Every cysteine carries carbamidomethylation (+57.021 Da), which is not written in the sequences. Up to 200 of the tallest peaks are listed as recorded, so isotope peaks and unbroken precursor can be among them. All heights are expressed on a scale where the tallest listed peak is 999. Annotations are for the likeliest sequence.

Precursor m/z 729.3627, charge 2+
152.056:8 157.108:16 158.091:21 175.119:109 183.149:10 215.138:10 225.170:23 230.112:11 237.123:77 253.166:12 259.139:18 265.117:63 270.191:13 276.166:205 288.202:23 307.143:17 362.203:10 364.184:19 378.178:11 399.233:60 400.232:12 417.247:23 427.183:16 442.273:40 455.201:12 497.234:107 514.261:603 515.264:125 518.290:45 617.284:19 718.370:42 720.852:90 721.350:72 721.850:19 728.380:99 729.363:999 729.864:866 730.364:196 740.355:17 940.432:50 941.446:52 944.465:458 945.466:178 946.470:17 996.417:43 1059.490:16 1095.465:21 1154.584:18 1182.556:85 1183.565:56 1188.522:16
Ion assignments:
175.119	y1+ +R
276.166	y2+ +T
518.290	y4+ +IE
718.370	y6+ +AE
944.465	y8+ +PE
1059.490	y9+ +D
1188.522	y10+ +E
270.191	b2+ +RL
399.233	b3+ +E
514.261	b4+ +D
740.355	b6+ +PE
940.432	b8+ +AE
1182.556	b10+ +IE
157.108	y1-H2O+
158.091	y1-NH3+
259.139	y2-NH3+
253.166	b2-NH3+
497.234	b4-NH3+
720.852	p-NH3++
729.363	p++
427.183	PEAE internal
400.232	b3+ iso1
515.264	b4+ iso1
721.350	p-NH3++ iso1
721.850	p-NH3++ iso2
729.864	p++ iso1
730.364	p++ iso2
945.466	y8+ iso1
946.470	y8+ iso2
1183.565	b10+ iso1
Assignment: RLEDPEAEIETR (confidence 0.99)
Modified residues: none | Protein match: Transcriptional regulator, LacI family (SPO3684, Q5LM80) | Location: 314-325 | Neutral mass: 1456.711 Da

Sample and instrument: Species listed for the study: Alteromonas macleodii and Ruegeria pomeroyi DSS-3. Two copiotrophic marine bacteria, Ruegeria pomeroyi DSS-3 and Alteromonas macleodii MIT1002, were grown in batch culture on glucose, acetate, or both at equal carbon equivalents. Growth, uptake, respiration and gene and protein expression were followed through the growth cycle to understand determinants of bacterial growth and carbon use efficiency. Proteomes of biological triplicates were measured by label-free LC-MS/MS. Sample conditions: strain: DSS-3; material: cells; medium: acetate. Proteolysis: trypsin. These spectra were measured on Orbitrap Fusion.